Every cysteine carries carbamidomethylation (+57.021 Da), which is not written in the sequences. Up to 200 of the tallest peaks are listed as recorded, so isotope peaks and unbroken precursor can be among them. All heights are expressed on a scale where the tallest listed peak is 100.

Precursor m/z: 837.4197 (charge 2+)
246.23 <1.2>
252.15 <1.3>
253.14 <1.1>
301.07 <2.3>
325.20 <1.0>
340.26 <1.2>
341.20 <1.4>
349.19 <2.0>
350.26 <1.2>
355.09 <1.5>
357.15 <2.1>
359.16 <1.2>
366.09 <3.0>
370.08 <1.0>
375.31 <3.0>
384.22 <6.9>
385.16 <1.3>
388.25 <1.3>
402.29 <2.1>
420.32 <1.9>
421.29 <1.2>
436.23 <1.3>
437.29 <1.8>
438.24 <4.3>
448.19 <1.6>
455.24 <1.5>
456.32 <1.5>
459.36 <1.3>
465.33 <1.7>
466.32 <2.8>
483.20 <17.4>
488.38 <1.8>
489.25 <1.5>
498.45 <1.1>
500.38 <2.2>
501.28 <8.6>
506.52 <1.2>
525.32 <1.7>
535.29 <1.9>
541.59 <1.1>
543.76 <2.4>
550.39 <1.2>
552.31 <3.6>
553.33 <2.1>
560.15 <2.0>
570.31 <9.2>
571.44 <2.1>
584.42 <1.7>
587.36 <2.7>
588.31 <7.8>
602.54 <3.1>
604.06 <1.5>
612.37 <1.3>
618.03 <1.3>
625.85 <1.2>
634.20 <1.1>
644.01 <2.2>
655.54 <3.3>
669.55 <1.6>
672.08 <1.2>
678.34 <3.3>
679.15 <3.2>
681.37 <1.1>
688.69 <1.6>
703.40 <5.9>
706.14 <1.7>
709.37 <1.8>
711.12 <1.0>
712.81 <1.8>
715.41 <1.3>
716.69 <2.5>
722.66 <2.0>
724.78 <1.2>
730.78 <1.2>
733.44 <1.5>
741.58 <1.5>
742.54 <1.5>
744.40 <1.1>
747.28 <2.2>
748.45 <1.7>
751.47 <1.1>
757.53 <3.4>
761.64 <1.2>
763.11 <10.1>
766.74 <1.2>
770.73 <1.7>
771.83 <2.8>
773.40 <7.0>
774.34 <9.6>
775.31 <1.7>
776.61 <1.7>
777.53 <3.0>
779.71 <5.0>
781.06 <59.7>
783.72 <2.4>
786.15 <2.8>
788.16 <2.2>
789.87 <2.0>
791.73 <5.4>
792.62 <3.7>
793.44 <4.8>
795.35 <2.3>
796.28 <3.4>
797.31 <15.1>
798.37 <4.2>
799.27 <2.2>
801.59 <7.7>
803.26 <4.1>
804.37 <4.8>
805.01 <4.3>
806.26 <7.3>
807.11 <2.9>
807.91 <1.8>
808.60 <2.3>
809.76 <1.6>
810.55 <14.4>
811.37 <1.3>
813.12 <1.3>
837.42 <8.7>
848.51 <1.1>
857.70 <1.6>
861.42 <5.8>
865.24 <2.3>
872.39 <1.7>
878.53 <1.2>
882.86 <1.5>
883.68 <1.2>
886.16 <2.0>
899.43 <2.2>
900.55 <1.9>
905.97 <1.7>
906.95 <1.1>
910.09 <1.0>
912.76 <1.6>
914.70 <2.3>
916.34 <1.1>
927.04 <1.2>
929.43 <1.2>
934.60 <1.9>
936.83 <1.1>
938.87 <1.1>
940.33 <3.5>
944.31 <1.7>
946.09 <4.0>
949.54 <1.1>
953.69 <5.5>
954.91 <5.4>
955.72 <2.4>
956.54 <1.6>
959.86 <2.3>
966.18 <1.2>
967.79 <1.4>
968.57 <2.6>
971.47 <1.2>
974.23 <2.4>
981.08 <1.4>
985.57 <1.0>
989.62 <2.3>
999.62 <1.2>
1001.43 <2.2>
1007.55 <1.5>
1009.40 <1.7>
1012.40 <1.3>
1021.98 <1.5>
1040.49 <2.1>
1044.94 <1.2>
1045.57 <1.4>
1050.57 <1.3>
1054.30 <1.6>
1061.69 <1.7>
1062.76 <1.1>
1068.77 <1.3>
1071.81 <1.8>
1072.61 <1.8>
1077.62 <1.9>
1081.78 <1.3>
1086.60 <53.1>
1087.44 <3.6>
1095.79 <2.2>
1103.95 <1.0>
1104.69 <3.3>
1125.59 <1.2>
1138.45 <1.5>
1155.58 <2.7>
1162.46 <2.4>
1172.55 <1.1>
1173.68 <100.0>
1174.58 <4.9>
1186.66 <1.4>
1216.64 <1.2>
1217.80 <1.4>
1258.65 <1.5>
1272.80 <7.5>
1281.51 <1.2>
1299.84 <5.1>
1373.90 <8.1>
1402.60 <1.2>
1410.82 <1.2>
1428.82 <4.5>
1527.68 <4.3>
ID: DGQTVSPQSATNLEVK (prob. 0.99)
PTMs: none
Error: -1.2 ppm
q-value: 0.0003
Precursor neutral mass: 1672.825 Da
Order not shown by the fragments: D1-Q3, N12-L13
What each peak is:
| m/z | ion |
|---|---|
| 375.31 | y3 |
| 602.54 | y5 |
| 703.40 | y6 |
| 774.34 | y7 |
| 861.42 | y8 |
| 989.62 | y9 |
| 1086.60 | y10 |
| 1173.68 | y11 |
| 1272.80 | y12 |
| 1373.90 | y13 |
| 301.07 | b3 |
| 402.29 | b4 |
| 501.28 | b5 |
| 588.31 | b6 |
| 1299.84 | b13 |
| 1428.82 | b14 |
| 1527.68 | b15 |
| 757.53 | y7-NH3 |
| 1155.58 | y11-H2O |
| 384.22 | b4-H2O |
| 483.20 | b5-H2O |
| 570.31 | b6-H2O |
| 795.35 | b8-H2O |
| 775.31 | y7 13C |
| 1087.44 | y10 13C |
| 1174.58 | y11 13C |

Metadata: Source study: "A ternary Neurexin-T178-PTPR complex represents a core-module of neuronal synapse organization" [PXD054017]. Organisms in this study: Mus musculus and Rattus norvegicus. Recorded for this sample: material: brain membrane fraction; treatment: affinity purification with anti-TAFA2; method: Orbitrap Elite, CID top10. The proteins had been digested by trypsin. The experiment used CID for fragmentation. MS2 resolution: low (0.5 m/z tolerance).